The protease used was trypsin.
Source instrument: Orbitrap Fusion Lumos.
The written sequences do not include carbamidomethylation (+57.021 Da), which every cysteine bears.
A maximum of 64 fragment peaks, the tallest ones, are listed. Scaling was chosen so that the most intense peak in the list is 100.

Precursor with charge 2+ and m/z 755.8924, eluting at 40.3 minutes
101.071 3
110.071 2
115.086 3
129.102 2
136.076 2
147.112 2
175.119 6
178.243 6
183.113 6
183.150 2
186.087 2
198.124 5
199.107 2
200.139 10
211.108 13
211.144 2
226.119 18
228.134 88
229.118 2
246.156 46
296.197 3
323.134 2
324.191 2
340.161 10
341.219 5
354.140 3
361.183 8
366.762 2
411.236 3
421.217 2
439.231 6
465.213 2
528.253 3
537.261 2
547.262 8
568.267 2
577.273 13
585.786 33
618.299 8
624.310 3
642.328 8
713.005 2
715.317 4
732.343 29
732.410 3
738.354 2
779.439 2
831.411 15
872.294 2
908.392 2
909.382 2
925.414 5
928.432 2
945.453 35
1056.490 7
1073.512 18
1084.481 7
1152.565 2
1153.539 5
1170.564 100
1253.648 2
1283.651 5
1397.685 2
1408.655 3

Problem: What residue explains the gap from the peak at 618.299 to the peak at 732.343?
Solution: gap=114.044; residue=asparagine (N); residue mass=114.043

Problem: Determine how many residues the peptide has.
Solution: The peptide is 13 residues long.

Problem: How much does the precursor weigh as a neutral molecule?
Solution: 1509.770 Da, i.e. (m/z − 1.00728) × 2.

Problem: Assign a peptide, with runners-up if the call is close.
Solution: LNLPQNVNAWDAR - 0.99

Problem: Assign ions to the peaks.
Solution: 175.12: y1, 246.16: y2, 361.18: y3, 547.26: y4, 618.30: y5, 732.34: y6, 831.41: y7, 945.45: y8, 1073.51: y9, 537.26: y9++, 1170.56: y10, 585.79: y10++, 1283.65: y11, 642.33: y11++, 1397.69: y12, 228.13: b2, 341.22: b3, 779.44: b7, 715.32: y6-NH3, 928.43: y8-NH3, 1056.49: y9-NH3, 528.25: y9-H2O++, 1152.57: y10-H2O, 1153.54: y10-NH3, 577.27: y10-NH3++, 211.11: b2-NH3, 324.19: b3-NH3, 200.14: a2, 183.15: internal LP-CO, 186.09: internal NA, 198.12: internal PQ-CO, 211.14: internal LP, 226.12: internal PQ, 340.16: internal PQN, 439.23: internal PQNV, 624.31: internal PQNVNA, 101.07: imm(Q)

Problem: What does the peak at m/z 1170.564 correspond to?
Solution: At m/z 1170.564 the ion is y10, which denotes the last 10 residues (PQNVNAWDAR), charge 1+.

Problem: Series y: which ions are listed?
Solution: y1, y2, y3, y4, y5, y6, y7, y8, y9, y10, y11 and y12.